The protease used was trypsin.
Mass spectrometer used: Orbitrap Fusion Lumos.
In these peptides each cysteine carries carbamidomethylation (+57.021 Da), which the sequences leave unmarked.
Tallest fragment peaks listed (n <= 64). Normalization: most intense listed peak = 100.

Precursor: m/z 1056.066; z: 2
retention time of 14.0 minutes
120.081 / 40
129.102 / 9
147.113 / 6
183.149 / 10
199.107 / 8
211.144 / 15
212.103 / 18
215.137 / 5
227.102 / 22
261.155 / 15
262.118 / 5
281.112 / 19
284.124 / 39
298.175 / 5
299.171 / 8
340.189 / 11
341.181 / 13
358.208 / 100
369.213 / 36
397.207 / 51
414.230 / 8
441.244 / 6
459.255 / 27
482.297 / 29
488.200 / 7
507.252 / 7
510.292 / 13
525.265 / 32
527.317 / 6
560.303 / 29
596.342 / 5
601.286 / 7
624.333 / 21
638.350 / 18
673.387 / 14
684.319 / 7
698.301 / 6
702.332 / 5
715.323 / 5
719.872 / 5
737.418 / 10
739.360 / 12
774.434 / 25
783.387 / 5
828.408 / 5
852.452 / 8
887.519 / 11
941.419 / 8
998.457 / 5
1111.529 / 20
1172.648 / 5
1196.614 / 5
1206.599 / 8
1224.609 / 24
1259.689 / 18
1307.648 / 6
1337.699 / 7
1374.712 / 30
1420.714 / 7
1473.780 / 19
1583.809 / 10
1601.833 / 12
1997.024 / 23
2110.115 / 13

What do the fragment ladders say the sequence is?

Given a precursor m/z of 1056.066 and a charge of 2+, the neutral mass equals 2110.117 Da.

y series, reading in from the C-terminus, initial value water plus a proton (19.018):
y1 147.113: +128.095 = K
y2 261.155: +114.042 = N
y3 358.208: +97.053 = P
y4 459.255: +101.047 = T
y5 560.303: +101.048 = T
y6 673.387: +113.084 = L/I
y7 774.434: +101.047 = T
y8 887.519: +113.085 = L/I
y? 1172.648: +285.129 = a gap (could be E + R, or V + W, in either order)
y? 1259.689: +87.041 = S
y? 1374.712: +115.023 = D
y? 1473.780: +99.068 = V
y? 1601.833: +128.053 = Q
The whole peptide (MH+) lies 509.29 above the last y ion, matching a gap, not read here

With a proton (1.007) as the starting point, the b ladder from the N-terminus reads:
b2 211.144: +210.137 = a gap (could be L/I + P, in either order)
b3 340.189: +129.045 = E
b4 397.207: +57.018 = G
b5 510.292: +113.085 = L/I
b6 638.350: +128.058 = Q
b7 737.418: +99.068 = V
b8 852.452: +115.034 = D
b? 1111.529: +259.077 = a gap, not read here
b? 1224.609: +113.080 = L/I
b? 1337.699: +113.090 = L/I

The complement of y 1172.648 lies 172.04 from b 1111.529: a gap (could be D + G, in either order)

That gives {210.137}EGLQVDS{172.04}LLTLTTPNK; these steps do not settle the rest. L stands for leucine or isoleucine, which have the same mass.

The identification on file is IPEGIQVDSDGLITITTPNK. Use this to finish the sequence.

IP accounts for the 210.137 gap (calc. 210.137).
DG accounts for the 172.04 gap (calc. 172.048).
The whole peptide comes to 2110.116 Da, against 2110.117 measured.

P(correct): 0.98
Peaks accounted for: 147.113 = y1; 261.155 = y2; 358.208 = y3; 459.255 = y4; 560.303 = y5; 673.387 = y6; 774.434 = y7; 887.519 = y8; 1172.648 = y11; 1259.689 = y12; 1374.712 = y13; 1473.780 = y14; 1601.833 = y15; 211.144 = b2; 340.189 = b3; 397.207 = b4; 510.292 = b5; 638.350 = b6; 737.418 = b7; 852.452 = b8; 1111.529 = b11; 1224.609 = b12; 1337.699 = b13; 129.102 = y1-H2O; 341.181 = y3-NH3; 441.244 = y4-H2O; 1206.599 = b12-H2O; 183.149 = a2; 369.213 = a4; 482.297 = a5; 1196.614 = a12; 199.107 = internal TP; 212.103 = internal PN; 215.137 = internal IT; 227.102 = internal PE; 284.124 = internal PEG; 299.171 = internal GIQ; 525.265 = internal PEGIQ; 624.333 = internal PEGIQV